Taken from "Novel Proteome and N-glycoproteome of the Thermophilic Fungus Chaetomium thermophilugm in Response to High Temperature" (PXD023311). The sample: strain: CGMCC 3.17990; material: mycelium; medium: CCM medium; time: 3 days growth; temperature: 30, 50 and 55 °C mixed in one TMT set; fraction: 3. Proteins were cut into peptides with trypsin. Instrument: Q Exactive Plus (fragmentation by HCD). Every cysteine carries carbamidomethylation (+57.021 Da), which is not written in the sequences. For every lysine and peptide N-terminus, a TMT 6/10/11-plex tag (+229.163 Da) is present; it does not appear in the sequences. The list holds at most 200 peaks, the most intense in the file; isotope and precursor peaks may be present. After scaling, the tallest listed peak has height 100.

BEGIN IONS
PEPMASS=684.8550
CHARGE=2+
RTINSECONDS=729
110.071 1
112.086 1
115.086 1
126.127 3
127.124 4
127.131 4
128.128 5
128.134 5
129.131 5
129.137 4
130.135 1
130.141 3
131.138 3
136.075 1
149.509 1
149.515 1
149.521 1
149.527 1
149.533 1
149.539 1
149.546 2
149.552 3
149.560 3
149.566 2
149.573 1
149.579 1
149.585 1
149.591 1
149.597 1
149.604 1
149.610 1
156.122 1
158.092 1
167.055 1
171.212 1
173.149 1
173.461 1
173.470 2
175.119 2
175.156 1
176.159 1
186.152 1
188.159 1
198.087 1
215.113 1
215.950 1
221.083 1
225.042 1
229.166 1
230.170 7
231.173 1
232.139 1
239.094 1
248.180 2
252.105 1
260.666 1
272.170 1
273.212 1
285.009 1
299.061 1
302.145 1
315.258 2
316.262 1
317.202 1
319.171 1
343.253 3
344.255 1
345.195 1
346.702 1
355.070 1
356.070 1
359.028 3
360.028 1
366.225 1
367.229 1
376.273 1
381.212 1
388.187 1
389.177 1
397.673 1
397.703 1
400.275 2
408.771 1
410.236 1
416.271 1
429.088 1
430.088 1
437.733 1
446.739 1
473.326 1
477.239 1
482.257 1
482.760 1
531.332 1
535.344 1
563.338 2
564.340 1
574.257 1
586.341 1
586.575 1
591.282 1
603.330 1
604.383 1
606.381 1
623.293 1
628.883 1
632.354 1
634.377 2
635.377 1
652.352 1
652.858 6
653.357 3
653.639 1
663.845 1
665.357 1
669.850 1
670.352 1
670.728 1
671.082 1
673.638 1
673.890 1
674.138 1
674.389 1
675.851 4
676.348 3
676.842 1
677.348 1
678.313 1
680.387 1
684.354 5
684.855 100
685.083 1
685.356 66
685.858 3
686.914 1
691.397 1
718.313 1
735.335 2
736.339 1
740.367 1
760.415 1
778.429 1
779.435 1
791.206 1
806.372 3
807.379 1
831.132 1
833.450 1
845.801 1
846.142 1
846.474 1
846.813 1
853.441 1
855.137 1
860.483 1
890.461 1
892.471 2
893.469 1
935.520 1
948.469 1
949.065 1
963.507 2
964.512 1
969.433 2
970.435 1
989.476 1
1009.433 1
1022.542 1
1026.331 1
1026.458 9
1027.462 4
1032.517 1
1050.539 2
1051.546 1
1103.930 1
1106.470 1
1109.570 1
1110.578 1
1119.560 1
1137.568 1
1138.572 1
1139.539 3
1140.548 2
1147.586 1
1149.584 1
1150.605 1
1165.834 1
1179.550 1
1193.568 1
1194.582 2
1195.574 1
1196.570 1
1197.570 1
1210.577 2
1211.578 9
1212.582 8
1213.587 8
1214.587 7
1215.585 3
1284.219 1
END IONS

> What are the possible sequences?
{"LGYAGSNASSGR": 0.99}

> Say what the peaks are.
112.086: immonium R-NH3
126.127: reporter
127.124: reporter
127.131: reporter
128.128: reporter
128.134: reporter
129.131: reporter
129.137: reporter
130.135: reporter
130.141: reporter
131.138: reporter
136.075: immonium Y
158.092: y(1)-NH3
175.119: y(1)
215.113: y(2)-NH3
230.170: tag ion
231.173: tag ion 13C
232.139: y(2)
302.145: y(3)-NH3
315.258: a(1)
316.262: a(1) 13C
319.171: y(3)
343.253: b(1)
344.255: b(1) 13C
389.177: y(4)-NH3
400.275: b(2)
477.239: y(5)
535.344: a(3)
563.338: b(3)
564.340: b(3) 13C
574.257: y(6)-NH3
591.282: y(6)
606.381: a(4)
634.377: b(4)
635.377: b(4) 13C
675.851: precursor-H2O(2+)
676.348: precursor-H2O(2+) 13C
678.313: y(7)
684.855: precursor(2+)
685.356: precursor(2+) 13C
685.858: precursor(2+) 13C2
691.397: b(5)
718.313: y(8)-NH3
735.335: y(8)
736.339: y(8) 13C
760.415: b(6)-H2O
778.429: b(6)
779.435: b(6) 13C
806.372: y(9)
807.379: y(9) 13C
892.471: b(7)
893.469: b(7) 13C
963.507: b(8)
964.512: b(8) 13C
969.433: y(10)
970.435: y(10) 13C
1009.433: y(11)-NH3
1022.542: a(9)
1026.458: y(11)
1027.462: y(11) 13C
1050.539: b(9)
1051.546: b(9) 13C
1109.570: a(10)
1110.578: a(10) 13C
1119.560: b(10)-H2O
1137.568: b(10)
1138.572: b(10) 13C
1194.582: b(11)

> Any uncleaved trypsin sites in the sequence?
No missed cleavages.

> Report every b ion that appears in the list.
b1, b2, b3, b4, b5, b6, b7, b8, b9, b10 and b11.

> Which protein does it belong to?
TOG domain-containing protein (CTHT_0020330, G0S3A7, Chaetomium thermophilum), residues 822 to 833.

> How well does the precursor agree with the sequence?
The deviation from the calculated m/z of 684.8571 is -3.1 ppm.